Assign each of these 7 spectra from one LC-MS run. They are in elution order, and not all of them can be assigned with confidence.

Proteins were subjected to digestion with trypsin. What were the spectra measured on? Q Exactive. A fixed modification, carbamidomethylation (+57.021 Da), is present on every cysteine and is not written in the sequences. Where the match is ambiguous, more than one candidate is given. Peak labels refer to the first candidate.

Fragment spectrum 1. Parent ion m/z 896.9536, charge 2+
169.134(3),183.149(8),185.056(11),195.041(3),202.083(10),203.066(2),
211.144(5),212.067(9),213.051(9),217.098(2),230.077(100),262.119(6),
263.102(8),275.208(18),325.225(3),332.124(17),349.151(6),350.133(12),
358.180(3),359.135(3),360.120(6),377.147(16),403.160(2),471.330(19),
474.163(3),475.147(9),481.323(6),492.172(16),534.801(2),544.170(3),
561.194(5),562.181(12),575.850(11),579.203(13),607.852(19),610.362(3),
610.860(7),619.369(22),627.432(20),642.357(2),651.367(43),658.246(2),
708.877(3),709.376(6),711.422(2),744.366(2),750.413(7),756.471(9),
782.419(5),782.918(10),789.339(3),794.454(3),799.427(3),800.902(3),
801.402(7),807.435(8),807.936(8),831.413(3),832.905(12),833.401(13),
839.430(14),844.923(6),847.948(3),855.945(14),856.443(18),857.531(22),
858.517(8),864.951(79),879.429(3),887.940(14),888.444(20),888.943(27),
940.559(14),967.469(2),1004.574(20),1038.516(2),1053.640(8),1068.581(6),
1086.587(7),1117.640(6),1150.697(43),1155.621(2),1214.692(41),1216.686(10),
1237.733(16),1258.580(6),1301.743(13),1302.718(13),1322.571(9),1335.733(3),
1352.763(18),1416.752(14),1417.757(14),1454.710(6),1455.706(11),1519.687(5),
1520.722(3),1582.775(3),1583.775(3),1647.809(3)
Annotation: 1004.574 [y8], 1117.640 [y9], 1214.692 [y10], 607.852 [y10++], 1301.743 [y11], 651.367 [y11++], 1416.752 [y12], 708.877 [y12++], 782.419 [y13++], 839.430 [y14++], 230.077 [b2], 377.147 [b3], 492.172 [b4], 579.203 [b5], 789.339 [b7], 642.357 [y11-H2O++], 212.067 [b2-H2O], 213.051 [b2-NH3], 359.135 [b3-H2O], 360.120 [b3-NH3], 474.163 [b4-H2O], 475.147 [b4-NH3], 561.194 [b5-H2O], 562.181 [b5-NH3], 658.246 [b6-H2O], 202.083 [a2], 349.151 [a3], 887.940 [precursor-H2O++], 888.444 [precursor-NH3++], 332.124 [internal FDS-H2O], 350.133 [internal FDS], 888.943 [precursor-NH3++ isotope], 1417.757 [y12 isotope]
Assignment: DNFDSPLMTERAVKK(ac) [more likely than not]
Measured neutral mass: 1791.893 Da

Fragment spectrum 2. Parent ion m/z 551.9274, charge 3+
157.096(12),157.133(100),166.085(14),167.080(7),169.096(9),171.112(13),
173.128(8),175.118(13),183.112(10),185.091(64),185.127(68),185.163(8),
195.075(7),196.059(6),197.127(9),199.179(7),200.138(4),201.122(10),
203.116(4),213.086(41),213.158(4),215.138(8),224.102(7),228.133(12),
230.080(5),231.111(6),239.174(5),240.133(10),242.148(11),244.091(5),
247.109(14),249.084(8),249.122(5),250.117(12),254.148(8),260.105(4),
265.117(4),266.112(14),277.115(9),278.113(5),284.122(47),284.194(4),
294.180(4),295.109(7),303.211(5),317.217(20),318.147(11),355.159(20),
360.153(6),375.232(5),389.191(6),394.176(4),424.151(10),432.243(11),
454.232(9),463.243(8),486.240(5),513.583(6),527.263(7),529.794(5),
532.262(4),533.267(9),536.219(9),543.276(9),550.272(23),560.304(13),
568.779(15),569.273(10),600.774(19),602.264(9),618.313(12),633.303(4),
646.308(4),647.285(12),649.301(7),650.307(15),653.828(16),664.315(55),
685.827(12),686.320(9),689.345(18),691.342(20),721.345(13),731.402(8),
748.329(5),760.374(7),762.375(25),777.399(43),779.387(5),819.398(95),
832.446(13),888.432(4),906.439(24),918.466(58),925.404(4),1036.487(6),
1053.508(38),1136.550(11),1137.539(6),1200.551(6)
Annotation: 303.211 [y2], 463.243 [y3], 1200.551 [y9], 600.774 [y9++], 650.307 [y10++], 685.827 [y11++], 721.345 [y12++], 513.583 [y13+++], 213.086 [b2], 284.122 [b3], 355.159 [b4], 454.232 [b5], 195.075 [b2-H2O], 266.112 [b3-H2O], 185.091 [a2]
Assignment: DPAAVM(diox)FEINACRK [about even]
Measured neutral mass: 1652.760 Da

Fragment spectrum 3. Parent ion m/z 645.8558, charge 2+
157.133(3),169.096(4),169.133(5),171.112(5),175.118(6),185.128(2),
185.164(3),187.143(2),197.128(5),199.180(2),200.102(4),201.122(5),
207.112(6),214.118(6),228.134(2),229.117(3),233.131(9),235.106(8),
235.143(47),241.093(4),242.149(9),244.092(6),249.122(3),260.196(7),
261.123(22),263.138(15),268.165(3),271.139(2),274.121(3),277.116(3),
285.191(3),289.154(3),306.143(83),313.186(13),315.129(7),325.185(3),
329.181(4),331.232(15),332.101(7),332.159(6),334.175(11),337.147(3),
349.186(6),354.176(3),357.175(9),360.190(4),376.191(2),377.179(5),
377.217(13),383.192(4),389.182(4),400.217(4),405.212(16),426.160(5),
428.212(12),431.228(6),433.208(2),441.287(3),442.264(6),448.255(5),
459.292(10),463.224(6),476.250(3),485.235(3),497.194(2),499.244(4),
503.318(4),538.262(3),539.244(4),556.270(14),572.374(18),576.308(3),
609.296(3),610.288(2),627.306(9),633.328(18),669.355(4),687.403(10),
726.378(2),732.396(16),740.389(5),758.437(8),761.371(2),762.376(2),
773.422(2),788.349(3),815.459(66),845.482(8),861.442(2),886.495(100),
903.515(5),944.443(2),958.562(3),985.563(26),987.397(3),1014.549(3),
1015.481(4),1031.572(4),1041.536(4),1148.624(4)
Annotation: no ion series assigned
Assignment: no confident match
Measured neutral mass: 1289.697 Da

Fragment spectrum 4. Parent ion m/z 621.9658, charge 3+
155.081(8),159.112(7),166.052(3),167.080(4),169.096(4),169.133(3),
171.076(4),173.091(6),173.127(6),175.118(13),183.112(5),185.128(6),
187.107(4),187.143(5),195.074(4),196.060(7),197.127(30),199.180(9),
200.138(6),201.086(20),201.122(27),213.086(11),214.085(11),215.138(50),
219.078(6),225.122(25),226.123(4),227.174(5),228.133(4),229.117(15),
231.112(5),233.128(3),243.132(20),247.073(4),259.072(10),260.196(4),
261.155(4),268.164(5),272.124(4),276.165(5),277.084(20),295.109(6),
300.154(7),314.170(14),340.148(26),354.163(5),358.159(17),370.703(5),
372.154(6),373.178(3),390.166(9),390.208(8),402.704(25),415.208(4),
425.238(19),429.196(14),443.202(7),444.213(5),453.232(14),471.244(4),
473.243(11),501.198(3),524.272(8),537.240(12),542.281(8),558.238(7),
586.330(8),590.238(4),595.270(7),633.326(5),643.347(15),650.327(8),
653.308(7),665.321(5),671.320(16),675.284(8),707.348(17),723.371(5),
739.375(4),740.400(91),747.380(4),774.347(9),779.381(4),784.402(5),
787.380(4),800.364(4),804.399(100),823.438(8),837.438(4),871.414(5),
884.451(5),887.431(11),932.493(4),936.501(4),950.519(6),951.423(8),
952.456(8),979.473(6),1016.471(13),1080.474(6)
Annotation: no ion series assigned
Assignment: unassigned
Measured neutral mass: 1862.876 Da

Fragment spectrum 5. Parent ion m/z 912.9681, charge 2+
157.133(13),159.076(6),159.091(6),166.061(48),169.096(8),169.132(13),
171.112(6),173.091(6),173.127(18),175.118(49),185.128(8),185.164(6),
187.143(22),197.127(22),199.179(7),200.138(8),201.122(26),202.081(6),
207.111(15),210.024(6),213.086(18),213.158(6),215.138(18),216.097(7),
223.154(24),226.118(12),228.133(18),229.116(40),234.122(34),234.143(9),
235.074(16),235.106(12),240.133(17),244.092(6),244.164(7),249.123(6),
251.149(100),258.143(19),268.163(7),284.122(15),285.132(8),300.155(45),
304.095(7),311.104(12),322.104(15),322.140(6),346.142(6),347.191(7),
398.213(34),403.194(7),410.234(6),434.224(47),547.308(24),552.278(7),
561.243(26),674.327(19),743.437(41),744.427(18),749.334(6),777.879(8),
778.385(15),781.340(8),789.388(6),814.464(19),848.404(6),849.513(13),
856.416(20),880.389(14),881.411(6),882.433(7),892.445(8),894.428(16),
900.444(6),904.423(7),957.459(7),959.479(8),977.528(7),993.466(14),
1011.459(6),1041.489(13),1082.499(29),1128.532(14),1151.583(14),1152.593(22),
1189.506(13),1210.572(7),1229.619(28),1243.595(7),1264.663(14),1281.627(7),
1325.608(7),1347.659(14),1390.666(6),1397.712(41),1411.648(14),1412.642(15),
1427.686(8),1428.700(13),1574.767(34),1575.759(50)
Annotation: 347.191 [y3], 434.224 [y4], 547.308 [y5], 743.437 [y7], 814.464 [y8], 977.528 [y9], 1151.583 [y11], 1264.663 [y12], 1427.686 [y13], 1574.767 [y14], 856.416 [y15++], 251.149 [b2], 398.213 [b3], 561.243 [b4], 674.327 [b5], 848.404 [b7], 1011.459 [b8], 1082.499 [b9], 258.143 [y2-H2O], 993.466 [b8-H2O], 223.154 [a2], 268.163 [internal APV], 322.140 [internal SYA], 1575.759 [y14 isotope]
Assignment: IHFM(diox)LSSYAPVISAEK [highly likely]
Modified residues: dioxidation on M4 | Formula: C83H129N19O25S | Measured neutral mass: 1823.922 Da

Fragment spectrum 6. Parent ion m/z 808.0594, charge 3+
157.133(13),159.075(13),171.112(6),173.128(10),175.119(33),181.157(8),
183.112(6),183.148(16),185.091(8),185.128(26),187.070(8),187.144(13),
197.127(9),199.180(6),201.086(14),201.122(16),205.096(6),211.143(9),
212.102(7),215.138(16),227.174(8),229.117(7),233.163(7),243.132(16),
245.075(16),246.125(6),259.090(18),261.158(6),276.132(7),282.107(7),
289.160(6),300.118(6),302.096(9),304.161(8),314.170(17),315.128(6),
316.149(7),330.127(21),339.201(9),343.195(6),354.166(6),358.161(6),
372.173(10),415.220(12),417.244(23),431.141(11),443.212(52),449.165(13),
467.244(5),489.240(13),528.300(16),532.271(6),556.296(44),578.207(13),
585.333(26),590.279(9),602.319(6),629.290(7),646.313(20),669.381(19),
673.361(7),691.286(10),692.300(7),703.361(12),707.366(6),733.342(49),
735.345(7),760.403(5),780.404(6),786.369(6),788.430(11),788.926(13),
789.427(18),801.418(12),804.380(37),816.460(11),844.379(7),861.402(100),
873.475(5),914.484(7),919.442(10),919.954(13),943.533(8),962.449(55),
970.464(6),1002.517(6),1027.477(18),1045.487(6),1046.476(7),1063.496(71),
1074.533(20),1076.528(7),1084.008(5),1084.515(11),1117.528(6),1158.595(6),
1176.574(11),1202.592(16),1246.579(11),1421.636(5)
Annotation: no ion series assigned
Assignment: no confident match
Measured neutral mass: 2421.156 Da

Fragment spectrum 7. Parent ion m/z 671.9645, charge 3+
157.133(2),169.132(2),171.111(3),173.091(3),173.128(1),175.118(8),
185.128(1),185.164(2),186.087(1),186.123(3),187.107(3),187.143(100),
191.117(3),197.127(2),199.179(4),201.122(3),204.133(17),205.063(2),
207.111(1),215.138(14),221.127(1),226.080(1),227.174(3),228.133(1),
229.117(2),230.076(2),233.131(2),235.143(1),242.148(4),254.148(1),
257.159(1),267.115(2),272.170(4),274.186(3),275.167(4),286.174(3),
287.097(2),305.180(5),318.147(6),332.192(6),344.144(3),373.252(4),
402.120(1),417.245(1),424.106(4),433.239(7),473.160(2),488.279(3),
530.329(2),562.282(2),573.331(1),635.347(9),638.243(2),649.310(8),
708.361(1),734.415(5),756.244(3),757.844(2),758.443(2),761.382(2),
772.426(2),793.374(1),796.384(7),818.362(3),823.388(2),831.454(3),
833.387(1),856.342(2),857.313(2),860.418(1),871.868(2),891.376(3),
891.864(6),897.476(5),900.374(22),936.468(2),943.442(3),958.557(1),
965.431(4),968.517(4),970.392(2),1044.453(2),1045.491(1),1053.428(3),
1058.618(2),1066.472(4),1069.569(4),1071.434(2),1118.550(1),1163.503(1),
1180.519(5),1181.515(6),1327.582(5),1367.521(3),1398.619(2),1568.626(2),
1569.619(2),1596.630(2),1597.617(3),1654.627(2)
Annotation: 204.133 [y2], 275.167 [y3], 332.192 [y4], 433.239 [y5], 562.282 [y6], 649.310 [y7], 796.384 [y8], 943.442 [y9], 871.868 [y17++], 900.374 [y18++], 215.138 [b2], 638.243 [b7], 856.342 [b9], 970.392 [b10], 1071.434 [b11], 186.123 [y2-H2O], 187.107 [y2-NH3], 257.159 [y3-H2O], 891.376 [y18-H2O++], 891.864 [y18-NH3++], 197.127 [b2-H2O], 254.148 [b3-H2O], 1053.428 [b11-H2O], 187.143 [a2], 171.111 [internal IG], 186.087 [internal GAG], 228.133 [internal IGG]
Assignment: TIGGGDDAFNTFFSETGAGK plus a sodium ion in place of a proton (+21.982 Da), site not determined [highly likely]
Measured neutral mass: 2012.872 Da